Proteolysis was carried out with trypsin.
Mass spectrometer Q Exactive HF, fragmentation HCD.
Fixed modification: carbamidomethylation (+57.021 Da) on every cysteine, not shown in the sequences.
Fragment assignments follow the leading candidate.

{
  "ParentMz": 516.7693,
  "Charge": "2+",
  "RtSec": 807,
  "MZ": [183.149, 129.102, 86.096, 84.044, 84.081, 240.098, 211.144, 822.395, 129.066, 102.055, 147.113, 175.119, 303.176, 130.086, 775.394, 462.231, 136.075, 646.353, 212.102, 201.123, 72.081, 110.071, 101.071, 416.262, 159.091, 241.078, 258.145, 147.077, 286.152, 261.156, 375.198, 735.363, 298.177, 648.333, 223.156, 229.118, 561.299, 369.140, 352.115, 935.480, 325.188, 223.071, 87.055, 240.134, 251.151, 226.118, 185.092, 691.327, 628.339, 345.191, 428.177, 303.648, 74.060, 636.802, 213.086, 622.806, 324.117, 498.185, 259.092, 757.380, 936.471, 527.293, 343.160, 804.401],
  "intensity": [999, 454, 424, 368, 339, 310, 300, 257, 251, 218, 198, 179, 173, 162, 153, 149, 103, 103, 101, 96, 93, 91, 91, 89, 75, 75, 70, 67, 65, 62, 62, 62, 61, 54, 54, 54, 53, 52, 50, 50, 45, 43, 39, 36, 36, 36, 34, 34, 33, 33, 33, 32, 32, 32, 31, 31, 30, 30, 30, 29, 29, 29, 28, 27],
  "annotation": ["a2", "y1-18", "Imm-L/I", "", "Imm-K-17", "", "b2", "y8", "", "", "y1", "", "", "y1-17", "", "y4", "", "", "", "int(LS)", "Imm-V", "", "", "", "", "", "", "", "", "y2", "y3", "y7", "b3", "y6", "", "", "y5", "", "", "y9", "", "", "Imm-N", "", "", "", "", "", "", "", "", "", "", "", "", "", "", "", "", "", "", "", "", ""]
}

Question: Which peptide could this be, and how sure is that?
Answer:
1. PLSSSVSNNK, probability 99%

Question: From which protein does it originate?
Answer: YTH domain-containing protein 1 (YTHDC1, Q96MU7, Homo sapiens), residues 73 to 82.